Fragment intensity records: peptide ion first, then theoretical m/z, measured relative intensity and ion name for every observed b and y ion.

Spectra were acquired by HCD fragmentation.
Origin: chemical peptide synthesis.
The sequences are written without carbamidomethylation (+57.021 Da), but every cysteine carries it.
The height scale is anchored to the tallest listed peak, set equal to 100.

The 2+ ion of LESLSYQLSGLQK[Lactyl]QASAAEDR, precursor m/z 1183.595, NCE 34
175.1190 62 = y1
243.1339 27 = b2
290.1459 30 = y2
330.1660 32 = b3
419.1885 15 = y3
490.2256 16 = y4
561.2627 22 = y5
648.2947 34 = y6
719.3318 41 = y7
821.4039 9 = b7
847.3904 38 = y8
1047.5065 37 = y9
1175.5651 40 = y10
1288.6492 14 = y11
1345.6707 63 = y12
1432.7026 100 = y13
1545.7867 66 = y14
1673.8453 31 = y15
1836.9087 9 = y16

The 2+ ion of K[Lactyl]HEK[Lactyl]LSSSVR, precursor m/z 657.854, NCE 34
175.1190 55 = y1
338.1823 100 = b2
535.2834 33 = y5
557.7962 83 = y9^2+
648.3675 22 = y6
848.4836 50 = y7
977.5262 96 = y8

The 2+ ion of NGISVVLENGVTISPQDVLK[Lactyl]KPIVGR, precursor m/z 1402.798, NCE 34
172.0717 19 = b2
175.1190 1 = y1
285.1557 100 = b3
471.2562 5 = b5
570.3246 5 = b6
911.5435 2 = y16^2+
926.4942 35 = b9
983.5156 7 = b10
1183.6317 16 = b12
1296.7158 16 = b13

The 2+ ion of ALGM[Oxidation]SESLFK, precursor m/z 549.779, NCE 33
147.1128 64 = y1
185.1284 47 = b2
242.1499 80 = b3
294.1812 31 = y2
312.1736 12 = y5^2+
407.2653 8 = y3
429.2073 6 = y7^2+
494.2973 18 = y4
623.3399 9 = y5
710.3719 52 = y6
857.4073 14 = y7
914.4288 100 = y8

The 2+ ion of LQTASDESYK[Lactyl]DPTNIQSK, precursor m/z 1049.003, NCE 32
147.1128 18 = y1
234.1448 18 = y2
242.1499 55 = b2
343.1976 21 = b3
362.2034 42 = y3
414.2347 19 = b4
475.2875 11 = y4
787.4308 100 = y7
832.3683 11 = b8
902.4578 65 = y8
1102.5739 40 = y9
1195.5477 14 = b10
1265.6372 19 = y10
1352.6692 5 = y11
1596.7388 27 = y13
1622.7180 8 = b14
1683.7708 6 = y14

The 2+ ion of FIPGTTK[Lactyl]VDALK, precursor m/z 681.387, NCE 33
147.1128 17 = y1
260.1969 6 = y2
261.1598 6 = b2
331.2340 10 = y3
423.7502 1 = y7^2+
446.2609 10 = y4
474.2740 2 = y8^2+
545.3293 10 = y5
551.3112 100 = y10^2+
607.8531 1 = y11^2+
745.4454 10 = y6
846.4931 12 = y7
947.5408 14 = y8
1004.5623 32 = y9
1101.6150 54 = y10

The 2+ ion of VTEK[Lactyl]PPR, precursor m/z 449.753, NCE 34
175.1190 24 = y1
201.1234 1 = b2
272.1717 10 = y2
330.1660 4 = b3
349.6952 1 = y5^2+
369.2245 100 = y3
530.2820 13 = b4
698.3832 43 = y5

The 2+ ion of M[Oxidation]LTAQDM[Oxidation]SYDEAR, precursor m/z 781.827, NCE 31
175.1190 25 = y1
246.1561 15 = y2
261.1267 100 = b2
362.1744 41 = b3
375.1987 18 = y3
433.2115 4 = b4
490.2256 12 = y4
565.7245 1 = y9^2+
651.7670 2 = y11^2+
653.2889 18 = y5
676.2971 5 = b6
708.3090 1 = y12^2+
740.3210 23 = y6
887.3564 20 = y7
1002.3833 37 = y8
1130.4419 21 = y9
1201.4790 26 = y10
1302.5266 37 = y11

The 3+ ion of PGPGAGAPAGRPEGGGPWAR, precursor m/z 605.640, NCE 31
155.0815 4 = b2
175.1190 7 = y1
246.1561 1 = y2
252.1343 1 = b3
322.1692 1 = y6^2+
380.1928 1 = b5
437.2143 1 = b6
463.7276 1 = y9^2+
508.2514 1 = b7
529.2881 1 = y4
541.7781 1 = y10^2+
558.2833 1 = b13^2+
570.2889 1 = y11^2+
586.3096 1 = y5
605.3042 100 = b8
605.8074 28 = y12^2+
654.3338 7 = y13^2+
676.3413 1 = b9
689.8524 1 = y14^2+
692.3419 1 = b17^2+
700.3525 1 = y7
718.3631 5 = y15^2+
753.8817 1 = y16^2+
782.3924 5 = y17^2+
785.3815 1 = b18^2+
829.3951 1 = y8
830.9188 1 = y18^2+
859.4295 4 = y19^2+
926.4479 1 = y9
1172.5807 1 = b14

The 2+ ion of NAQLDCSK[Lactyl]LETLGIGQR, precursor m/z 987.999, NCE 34
175.1190 34 = y1
186.0873 27 = b2
303.1775 7 = y2
314.1459 100 = b3
360.1990 74 = y3
427.2299 14 = b4
473.2831 15 = y4
530.3045 83 = y5
542.2569 7 = b5
643.3886 29 = y6
744.4363 67 = y7
873.4789 72 = y8
986.5629 77 = y9
1186.6790 35 = y10
1273.7111 51 = y11
1548.7687 3 = y13

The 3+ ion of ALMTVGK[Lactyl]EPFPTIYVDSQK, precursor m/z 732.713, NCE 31
147.1128 15 = y1
185.1284 69 = b2
275.1714 11 = y2
316.1689 17 = b3
362.2034 30 = y3
370.1847 3 = y6^2+
387.2149 1 = b7^2+
417.2166 21 = b4
426.7267 1 = y7^2+
451.7362 2 = b8^2+
477.2303 27 = y4
500.2626 2 = b9^2+
516.2850 8 = b5
525.7769 55 = y9^2+
573.3065 8 = b6
576.2988 36 = y5
599.3112 1 = y10^2+
647.8375 5 = y11^2+
712.3588 3 = y12^2+
729.3891 5 = b13^2+
739.3621 68 = y6
773.4226 5 = b7
812.4169 1 = y13^2+
852.4462 31 = y7
902.4652 14 = b8
953.4938 29 = y8
961.4844 1 = b17^2+
999.5179 4 = b9
1025.5137 1 = b18^2+
1050.5466 100 = y9
1146.5863 2 = b10
1197.6150 5 = y10
1294.6677 27 = y11
1344.6868 1 = b12
1423.7103 4 = y12
1680.8479 1 = y14

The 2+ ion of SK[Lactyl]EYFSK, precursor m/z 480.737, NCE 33
147.1128 37 = y1
234.1448 82 = y2
288.1554 48 = b2
381.2133 51 = y3
417.1980 36 = b3
437.2213 12 = y6^2+
544.2766 40 = y4
580.2613 7 = b4
673.3192 100 = y5
727.3297 2 = b5
873.4352 16 = y6

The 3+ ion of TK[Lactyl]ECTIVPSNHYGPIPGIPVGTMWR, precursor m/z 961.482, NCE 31
175.1190 17 = y1
302.1711 94 = b2
361.1983 3 = y2
423.7182 1 = y7^2+
431.2137 66 = b3
452.7259 3 = b7^2+
492.2387 3 = y3
557.2973 5 = y10^2+
593.2864 7 = y4
650.3079 12 = y5
662.3657 3 = y12^2+
690.8765 4 = y13^2+
749.3763 6 = y6
751.8508 1 = b12^2+
772.4081 4 = y14^2+
805.3760 2 = b6
828.8879 1 = b14^2+
840.9376 2 = y15^2+
846.4291 80 = y7
904.4445 33 = b7
941.4750 3 = y17^2+
959.5131 2 = y8
990.0015 100 = y18^2+
1001.4972 1 = b8
1016.5346 3 = y9
1019.0092 85 = b18^2+
1039.5356 41 = y19^2+
1096.0776 6 = y20^2+
1113.5874 85 = y10
1145.5804 3 = b21^2+
1146.6016 16 = y21^2+
1226.6168 2 = y22^2+
1323.7242 6 = y12
1339.6311 8 = b11
1380.7456 34 = y13
1391.1962 1 = y24^2+
1543.8090 18 = y14
1881.9429 1 = y17
1978.9956 1 = y18
2037.0110 7 = b18

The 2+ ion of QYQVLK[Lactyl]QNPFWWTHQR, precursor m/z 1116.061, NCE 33
175.1190 46 = y1
292.1292 45 = b2
303.1775 21 = y2
420.1878 63 = b3
440.2365 21 = y3
519.2562 15 = b4
541.2841 41 = y4
632.3402 9 = b5
727.3634 33 = y5
800.3944 14 = y11^2+
913.4427 30 = y6
1060.5111 15 = y7
1157.5640 100 = y8
1271.6068 44 = y9
1399.6654 50 = y10
1599.7815 41 = y11
1712.8656 35 = y12
1811.9340 13 = y13